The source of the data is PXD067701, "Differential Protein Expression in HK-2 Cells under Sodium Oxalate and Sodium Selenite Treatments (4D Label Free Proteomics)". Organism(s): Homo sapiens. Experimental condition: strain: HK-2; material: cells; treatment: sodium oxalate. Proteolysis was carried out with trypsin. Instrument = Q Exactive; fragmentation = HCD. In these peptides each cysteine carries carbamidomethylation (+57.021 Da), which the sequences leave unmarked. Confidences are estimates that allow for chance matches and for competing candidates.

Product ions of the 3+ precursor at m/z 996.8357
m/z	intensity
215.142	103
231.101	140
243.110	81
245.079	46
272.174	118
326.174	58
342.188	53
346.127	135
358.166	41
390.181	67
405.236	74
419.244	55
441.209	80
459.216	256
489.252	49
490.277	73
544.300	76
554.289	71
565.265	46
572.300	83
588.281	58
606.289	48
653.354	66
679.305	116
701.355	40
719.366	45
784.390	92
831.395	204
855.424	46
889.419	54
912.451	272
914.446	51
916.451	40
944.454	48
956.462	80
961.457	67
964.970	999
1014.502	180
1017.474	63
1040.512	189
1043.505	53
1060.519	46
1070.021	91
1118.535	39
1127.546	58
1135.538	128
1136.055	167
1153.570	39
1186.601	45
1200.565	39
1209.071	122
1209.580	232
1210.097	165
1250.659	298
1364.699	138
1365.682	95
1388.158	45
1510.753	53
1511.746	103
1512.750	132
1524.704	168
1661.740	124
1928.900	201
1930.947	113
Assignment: LTEDLFNQVPGIHCNPLQGAMYAFPR
Est. probability: 99%
PTMs: only the fixed ones; Monoisotopic mass: 2987.4422 Da; Precursor mass error: +14.4 ppm; Intensity explained: 81%; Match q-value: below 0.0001; Source protein: Alanine aminotransferase 2 (GPT2, Q8TD30); Protein positions: 419-444; Protein's organism: Homo sapiens
Peak identities:
m/z 215.142: b2
m/z 231.101: int. TE
m/z 243.110: int. NQ
m/z 245.079: int. ED
m/z 272.174: y2
m/z 326.174: b3-H2O
m/z 346.127: int. TED
m/z 358.166: int. EDL
m/z 390.181: int. FNQ
m/z 419.244: y3
m/z 441.209: b4-H2O
m/z 459.216: b4
m/z 489.252: int. FNQV
m/z 490.277: y4
m/z 544.300: a5
m/z 554.289: b5-H2O
m/z 572.300: b5
m/z 653.354: y5
m/z 679.305: int. PGIHCN
m/z 701.355: b6-H2O
m/z 719.366: b6
m/z 784.390: y6
m/z 831.395: y14²⁺
m/z 855.424: y7
m/z 912.451: y8
m/z 916.451: y16²⁺
m/z 944.454: b8-NH3
m/z 956.462: y17-NH3²⁺
m/z 961.457: b8
m/z 964.970: y17²⁺
m/z 1014.502: y18²⁺
m/z 1040.512: y9
m/z 1043.505: b9-NH3
m/z 1060.519: b9
m/z 1070.021: y19-NH3²⁺
m/z 1135.538: y20²⁺
m/z 1153.570: y10
m/z 1200.565: y21-NH3²⁺
m/z 1209.071: y21²⁺
m/z 1209.580: y21²⁺+i
m/z 1250.659: y11
m/z 1364.699: y12
m/z 1524.704: y13
m/z 1661.740: y14
m/z 1928.900: y17
m/z 1930.947: b17-H2O